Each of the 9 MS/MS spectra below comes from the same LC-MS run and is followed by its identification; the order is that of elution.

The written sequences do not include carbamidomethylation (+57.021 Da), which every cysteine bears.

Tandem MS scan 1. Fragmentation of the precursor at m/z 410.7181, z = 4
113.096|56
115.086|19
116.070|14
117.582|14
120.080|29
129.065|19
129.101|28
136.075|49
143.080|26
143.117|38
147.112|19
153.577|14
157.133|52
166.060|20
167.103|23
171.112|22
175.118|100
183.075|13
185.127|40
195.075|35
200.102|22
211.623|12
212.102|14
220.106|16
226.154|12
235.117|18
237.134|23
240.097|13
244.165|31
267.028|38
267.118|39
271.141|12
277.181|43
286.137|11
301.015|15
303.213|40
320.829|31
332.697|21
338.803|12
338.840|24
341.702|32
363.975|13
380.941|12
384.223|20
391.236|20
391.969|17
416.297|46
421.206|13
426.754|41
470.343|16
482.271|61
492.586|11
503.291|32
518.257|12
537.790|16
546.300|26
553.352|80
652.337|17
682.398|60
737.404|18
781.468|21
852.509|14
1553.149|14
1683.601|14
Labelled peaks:
y1 +R	175.118
y2 +K	303.213
y3 +L	416.297
y4 +H	553.352
y4 2+	277.181
y5 +E	682.398
y5 2+	341.702
y6 +V	781.468
y6 2+	391.236
y7 +A	852.509
y7 2+	426.754
b2 +LA	185.127
b4 +AQ	384.223
y5-H2O 2+	332.697
y8-NH3 2+	482.271
y9-H2O 2+	546.300
a2	157.133
int AA-CO	115.086
int AA	143.080
int AV-CO	143.117
int AV	171.112
int AQ	200.102
int AAQ	271.141
Candidate peptides: {"LAAQM(ox)EQAVEHLKR": 0.99}
Mods: oxidation on M5
Elemental formula: C69H118N22O22S
Calculated monoisotopic mass: 1638.8512 Da
Cleavages seen: 9 of 13
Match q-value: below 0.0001
From protein: Ribosome-recycling factor (frr, A0A0K2GB51)

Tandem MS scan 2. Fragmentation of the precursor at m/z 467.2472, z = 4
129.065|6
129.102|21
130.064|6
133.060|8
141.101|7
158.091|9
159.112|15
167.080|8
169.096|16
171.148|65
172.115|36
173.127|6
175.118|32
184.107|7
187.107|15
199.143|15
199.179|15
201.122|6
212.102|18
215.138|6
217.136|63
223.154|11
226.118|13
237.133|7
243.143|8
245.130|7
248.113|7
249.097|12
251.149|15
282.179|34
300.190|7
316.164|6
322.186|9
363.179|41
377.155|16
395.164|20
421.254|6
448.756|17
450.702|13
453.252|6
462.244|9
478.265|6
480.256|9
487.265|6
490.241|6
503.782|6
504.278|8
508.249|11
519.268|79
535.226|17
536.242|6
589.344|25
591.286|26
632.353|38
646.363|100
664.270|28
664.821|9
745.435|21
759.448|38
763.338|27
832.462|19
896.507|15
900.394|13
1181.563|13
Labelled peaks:
y1 +R	175.118
y3 +MG	363.179
y5 +GD	535.226
y6 +E	664.270
y7 +V	763.338
y8 +H	900.394
y8 2+	450.702
y11 +PAL	1181.563
y11 2+	591.286
y12 2+ +F	664.821
b2 +VV	199.143
y1-NH3	158.091
a2	171.148
int PAL	282.179
int FPA	316.164
int ALH	322.186
int ALHV	421.254
int PNKF	487.265
Candidate peptides: {"VVPNKFPALHVEGDMGR": 0.99}
Mods: none
Elemental formula: C83H132N24O23S
Calculated monoisotopic mass: 1864.9618 Da
Cleavages seen: 9 of 16
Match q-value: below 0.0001
From protein: Galactose-1-phosphate uridylyltransferase (galT, A0A0K2GGP8)
Likely co-fragmented peptide: VSLIGVGMR/2 at m/z 466.27, with b2 187.107, b3 300.190, y4 462.244, y5 519.268, y6 632.353, y7 745.435, y8 832.462

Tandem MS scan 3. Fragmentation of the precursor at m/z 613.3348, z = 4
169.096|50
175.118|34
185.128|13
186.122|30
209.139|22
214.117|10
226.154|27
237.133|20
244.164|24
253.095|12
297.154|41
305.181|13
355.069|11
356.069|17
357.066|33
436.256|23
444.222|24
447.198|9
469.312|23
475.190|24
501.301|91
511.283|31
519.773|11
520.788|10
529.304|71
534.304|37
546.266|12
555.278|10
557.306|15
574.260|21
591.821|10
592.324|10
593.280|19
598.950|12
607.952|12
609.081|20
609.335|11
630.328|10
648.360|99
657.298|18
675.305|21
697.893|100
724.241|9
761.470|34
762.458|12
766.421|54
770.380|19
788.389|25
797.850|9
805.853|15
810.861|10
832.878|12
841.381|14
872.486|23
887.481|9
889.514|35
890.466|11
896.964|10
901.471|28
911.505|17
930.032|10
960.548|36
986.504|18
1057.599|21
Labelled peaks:
y1 +R	175.118
y6	630.328
y9 +PAI	911.505
y10 2+ +R	534.304
y11 2+ +D	591.821
y12 2+ +I	648.360
y13 2+ +V	697.893
y14 2+ +H	766.421
y14 3+	511.283
y17 2+ +TLI	930.032
b4-H2O	475.190
b5-H2O	574.260
b6-H2O	675.305
b7-H2O	788.389
b8-H2O	901.471
b9-H2O 2+	519.773
precursor-NH3 4+	609.081
y11 2+ 13C	592.324
precursor-NH3 4+ 13C	609.335
Candidate peptides: {"EPEHVTLIHVIDRPAIQAAQGR": 0.90}
Mods: none
Elemental formula: C107H176N34O32
Calculated monoisotopic mass: 2449.3190 Da
Cleavages seen: 9 of 21
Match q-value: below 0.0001
From protein: Putative Universal stress protein (NITMOv2_3861, A0A0K2GH07)

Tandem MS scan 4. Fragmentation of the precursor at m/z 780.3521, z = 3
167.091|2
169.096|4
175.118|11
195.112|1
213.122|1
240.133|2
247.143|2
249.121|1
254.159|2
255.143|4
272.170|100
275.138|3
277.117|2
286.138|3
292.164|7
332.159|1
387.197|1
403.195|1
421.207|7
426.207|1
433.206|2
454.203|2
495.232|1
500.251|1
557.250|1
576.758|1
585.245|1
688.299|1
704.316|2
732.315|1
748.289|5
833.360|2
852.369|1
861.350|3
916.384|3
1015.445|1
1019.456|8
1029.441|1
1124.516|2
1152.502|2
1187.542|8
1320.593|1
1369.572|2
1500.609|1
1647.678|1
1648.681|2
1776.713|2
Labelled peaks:
y1 +R	175.118
y2 +P	272.170
y3 +D	387.197
y5 +WD	688.299
y8 +PAY	1019.456
y10 +PA	1187.542
b2 +YK	292.164
b3 +E	421.207
b9	1015.445
b10 +H	1152.502
b10 2+	576.758
b12 +PA	1320.593
y2-H2O	254.159
y2-NH3	255.143
y6-H2O	833.360
b2-NH3	275.138
b3-H2O	403.195
a10	1124.516
int PA	169.096
int APA	240.133
int EF-CO	249.121
int EF	277.117
int PAY	332.159
int PAPAY	500.251
int PAYWDD	748.289
Candidate peptides: {"YKEFMSATGHPAPAYWDDPR": 0.90}
Mods: none
Elemental formula: C107H147N27O31S
Calculated monoisotopic mass: 2338.0477 Da
Cleavages seen: 9 of 19
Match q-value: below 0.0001
From protein: Sulfatase-modifying factor enzyme-like domain-containing protein (NITMOv2_0132, A0A0K2G7I8)

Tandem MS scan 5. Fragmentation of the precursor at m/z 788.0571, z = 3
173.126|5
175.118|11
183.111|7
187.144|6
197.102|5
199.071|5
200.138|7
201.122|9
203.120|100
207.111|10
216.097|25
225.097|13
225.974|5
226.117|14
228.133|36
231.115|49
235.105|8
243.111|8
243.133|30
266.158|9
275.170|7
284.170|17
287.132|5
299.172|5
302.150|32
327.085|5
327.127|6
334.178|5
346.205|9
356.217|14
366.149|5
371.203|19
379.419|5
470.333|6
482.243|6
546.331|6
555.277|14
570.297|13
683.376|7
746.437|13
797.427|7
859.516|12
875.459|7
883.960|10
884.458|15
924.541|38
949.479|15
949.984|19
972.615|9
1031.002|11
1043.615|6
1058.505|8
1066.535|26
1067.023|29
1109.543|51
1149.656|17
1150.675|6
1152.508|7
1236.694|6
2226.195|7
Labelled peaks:
y2 +HK	284.170
y3 +S	371.203
y5 +AQ	570.297
y6 +L	683.376
y7 +N	797.427
y16 2+	883.960
y17 2+ +M	949.479
y18 2+ +Y	1031.002
y19 2+ +A	1066.535
b2 +MV	231.115
b3 +A	302.150
y2-H2O	266.158
y4-NH3	482.243
y16-NH3 2+	875.459
a2	203.120
int AQS	287.132
int LAN	299.172
int VAY	334.178
int AYM	366.149
y16 2+ 13C	884.458
y17 2+ 13C	949.984
Candidate peptides: {"MVAYMNITDRADLANLAQSHK": 0.90}
Mods: none
Elemental formula: C100H164N30O32S2
Calculated monoisotopic mass: 2361.1569 Da
Cleavages seen: 9 of 20
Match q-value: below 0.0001
From protein: Aconitate hydratase A (acnA, A0A0K2G845)

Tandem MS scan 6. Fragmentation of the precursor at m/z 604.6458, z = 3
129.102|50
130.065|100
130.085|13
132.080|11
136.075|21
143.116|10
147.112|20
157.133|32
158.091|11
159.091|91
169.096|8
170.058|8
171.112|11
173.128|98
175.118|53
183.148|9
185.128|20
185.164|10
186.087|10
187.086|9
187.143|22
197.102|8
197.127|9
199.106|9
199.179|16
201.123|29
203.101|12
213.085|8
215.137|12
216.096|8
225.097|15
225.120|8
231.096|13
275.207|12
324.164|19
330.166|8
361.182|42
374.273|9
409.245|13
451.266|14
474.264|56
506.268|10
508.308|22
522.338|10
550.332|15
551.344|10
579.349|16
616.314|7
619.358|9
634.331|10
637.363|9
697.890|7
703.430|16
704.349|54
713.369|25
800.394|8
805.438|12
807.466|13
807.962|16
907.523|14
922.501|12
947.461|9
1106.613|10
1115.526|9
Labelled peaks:
y1 +R	175.118
y3 +GE	361.182
y4 +L	474.264
y6 +TE	704.349
y8 +GW	947.461
b4	451.266
b5 +V	550.332
b6 +S	637.363
b9 +IDG	922.501
y1-NH3	158.091
b6-H2O	619.358
a2	199.179
a5	522.338
int SHV	324.164
imm. W	159.091
Candidate peptides: {"LLSHVSIDGWTELGER": 0.99}
Mods: none
Elemental formula: C80H126N22O26
Calculated monoisotopic mass: 1810.9214 Da
Cleavages seen: 9 of 15
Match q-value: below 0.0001
From protein: Acyl-[acyl-carrier-protein]--UDP-N-acetylglucosamine O-acyltransferase (lpxA, A0A0K2GG54)

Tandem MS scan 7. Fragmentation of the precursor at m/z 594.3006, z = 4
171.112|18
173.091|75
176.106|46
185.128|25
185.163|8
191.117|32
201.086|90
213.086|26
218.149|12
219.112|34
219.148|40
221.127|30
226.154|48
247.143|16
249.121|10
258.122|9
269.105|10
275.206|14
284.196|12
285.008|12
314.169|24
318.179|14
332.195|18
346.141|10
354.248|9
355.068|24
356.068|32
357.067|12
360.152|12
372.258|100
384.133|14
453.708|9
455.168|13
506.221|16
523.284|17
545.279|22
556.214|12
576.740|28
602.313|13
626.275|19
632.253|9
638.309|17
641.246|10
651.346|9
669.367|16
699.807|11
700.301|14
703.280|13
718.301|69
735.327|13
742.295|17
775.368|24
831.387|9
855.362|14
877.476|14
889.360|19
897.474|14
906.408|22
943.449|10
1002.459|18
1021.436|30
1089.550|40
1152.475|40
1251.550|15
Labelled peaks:
y2 +KK	275.206
y3 +P	372.258
y5 +DD	602.313
y7 +FK	877.476
y9 +PD	1089.550
y9 2+	545.279
b2 +FT	249.121
b5 +DMH	632.253
b6 +A	703.280
b7 +W	889.360
b8 +I	1002.459
y3-H2O	354.248
b3-H2O	346.141
a2	221.127
int IVA	284.196
int PDF	360.152
int DMH	384.133
int DMHA	455.168
int DFKD	506.221
int PDFKDD	718.301
Candidate peptides: {"FTDMHAWIVALPDFKDDPKK": 0.99}
Mods: none
Elemental formula: C111H164N26O30S
Calculated monoisotopic mass: 2373.1827 Da
Cleavages seen: 10 of 19
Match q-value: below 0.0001
From protein: Iron-sulfur cluster assembly protein IscX (iscX, A0A0K2GIC7)
Likely co-fragmented peptide: AEIAFVMDMHDFSAAK/3 at m/z 594.94, with b2 201.086, y2 218.149, b3 314.169, y5 523.284, y6 638.309, y7 775.368, y8 906.408, y9 1021.436, y10 1152.475, y11 1251.550

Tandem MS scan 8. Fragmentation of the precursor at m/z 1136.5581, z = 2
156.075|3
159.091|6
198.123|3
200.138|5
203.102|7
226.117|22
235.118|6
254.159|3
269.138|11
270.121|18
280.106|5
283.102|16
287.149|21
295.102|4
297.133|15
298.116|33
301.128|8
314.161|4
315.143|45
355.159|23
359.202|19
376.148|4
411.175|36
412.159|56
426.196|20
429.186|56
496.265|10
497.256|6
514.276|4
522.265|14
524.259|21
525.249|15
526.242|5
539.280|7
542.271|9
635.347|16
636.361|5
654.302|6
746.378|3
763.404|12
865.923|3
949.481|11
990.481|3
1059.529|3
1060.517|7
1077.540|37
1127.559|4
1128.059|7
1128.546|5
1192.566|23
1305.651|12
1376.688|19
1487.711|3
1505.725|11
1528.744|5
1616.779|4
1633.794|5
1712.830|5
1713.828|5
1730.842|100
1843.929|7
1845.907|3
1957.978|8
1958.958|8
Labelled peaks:
y2 +PS	203.102
y3 +R	359.202
y4 +Y	522.265
y5 +L	635.347
y6 +Q	763.404
y7 +W	949.481
y8 +Q	1077.540
y9 +D	1192.566
y10 +I	1305.651
y11 +A	1376.688
y12 +E	1505.725
y13 +Q	1633.794
y14 +P	1730.842
y14 2+	865.923
y15 +L	1843.929
y16 +N	1957.978
b2 +QW	315.143
b3 +N	429.186
b4 +L	542.271
y6-NH3	746.378
y8-H2O	1059.529
y8-NH3	1060.517
y12-H2O	1487.711
y14-H2O	1712.830
y14-NH3	1713.828
b2-H2O	297.133
b2-NH3	298.116
b3-H2O	411.175
b3-NH3	412.159
b4-H2O	524.259
b4-NH3	525.249
a2	287.149
a4	514.276
precursor-H2O 2+	1127.559
int PQ-CO	198.123
int PQ	226.117
int RP	254.159
int WN	301.128
int PQE	355.159
int PQEA	426.196
int PQEAI	539.280
int PQEAID	654.302
imm. W	159.091
precursor-H2O 2+ 13C	1128.059
Candidate peptides: {"QWNLPQEAIDQWQLYRPS": 0.99}
Mods: none
Elemental formula: C104H150N28O30
Calculated monoisotopic mass: 2271.1073 Da
Cleavages seen: 15 of 17
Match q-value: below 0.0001
From protein: Gamma-glutamylcyclotransferase (NITMOv2_1740, A0A0K2GB37)

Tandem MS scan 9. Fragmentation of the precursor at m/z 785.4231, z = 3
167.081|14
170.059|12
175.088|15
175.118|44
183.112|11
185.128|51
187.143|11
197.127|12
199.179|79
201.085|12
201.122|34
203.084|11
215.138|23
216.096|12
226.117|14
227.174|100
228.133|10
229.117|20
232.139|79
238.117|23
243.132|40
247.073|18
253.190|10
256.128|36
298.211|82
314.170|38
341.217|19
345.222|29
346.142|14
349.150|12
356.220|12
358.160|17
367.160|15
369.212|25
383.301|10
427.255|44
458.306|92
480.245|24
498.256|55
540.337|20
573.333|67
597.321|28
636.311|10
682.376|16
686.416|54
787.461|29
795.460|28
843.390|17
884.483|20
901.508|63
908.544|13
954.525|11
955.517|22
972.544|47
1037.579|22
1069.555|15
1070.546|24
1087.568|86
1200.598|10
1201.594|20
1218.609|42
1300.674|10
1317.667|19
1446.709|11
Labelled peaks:
y1 +R	175.118
y2 +G	232.139
y3 +I	345.222
y4 +L	458.306
y5 +D	573.333
y6 +L	686.416
y7 +T	787.461
y8 +N	901.508
y9 +A	972.544
y10 +D	1087.568
y11 +M	1218.609
y12 +V	1317.667
y13 +E	1446.709
b2 +LL	227.174
b3 +A	298.211
b5 +LE	540.337
b8 +PSA	795.460
b9 +L	908.544
b10 +E	1037.579
y8-NH3	884.483
y9-H2O	954.525
y9-NH3	955.517
y10-H2O	1069.555
y10-NH3	1070.546
y11-H2O	1200.598
a2	199.179
int LA	185.128
int TL-CO	187.143
int TL-H2O	197.127
int EV-CO	201.122
int TL	215.138
int NT	216.096
int EV	229.117
int PSA-H2O	238.117
int LE	243.132
int MD	247.073
int PSA	256.128
int ALE	314.170
int VMD	346.142
int PSAL	369.212
int LALE	427.255
int PSALE	498.256
int PSALEV	597.321
Candidate peptides: {"LLALEPSALEVMDANTLDLIGR": 0.99}
Mods: none
Elemental formula: C103H176N26O34S
Calculated monoisotopic mass: 2353.2563 Da
Cleavages seen: 17 of 21
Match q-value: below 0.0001
From protein: D-lactate dehydrogenase (cytochrome) (NITMOv2_1866, A0A0K2GBE0)

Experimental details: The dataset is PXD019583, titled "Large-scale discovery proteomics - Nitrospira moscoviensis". The sample under study is from Nitrospira moscoviensis. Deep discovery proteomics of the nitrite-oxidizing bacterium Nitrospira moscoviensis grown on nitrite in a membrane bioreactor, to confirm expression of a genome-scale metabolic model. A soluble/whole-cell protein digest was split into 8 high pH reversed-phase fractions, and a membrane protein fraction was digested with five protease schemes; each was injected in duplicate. Sample conditions: run type: fraction series; strain: M-1; genome: NZ_CP011801.1; material: cells; medium: NOB mineral salts medium with nitrite; setting: membrane bioreactor, steady state; extract: soluble protein fraction, high pH reversed-phase fractionated; fraction: high pH fraction 6. Digestion: trypsin. Measured on Q Exactive.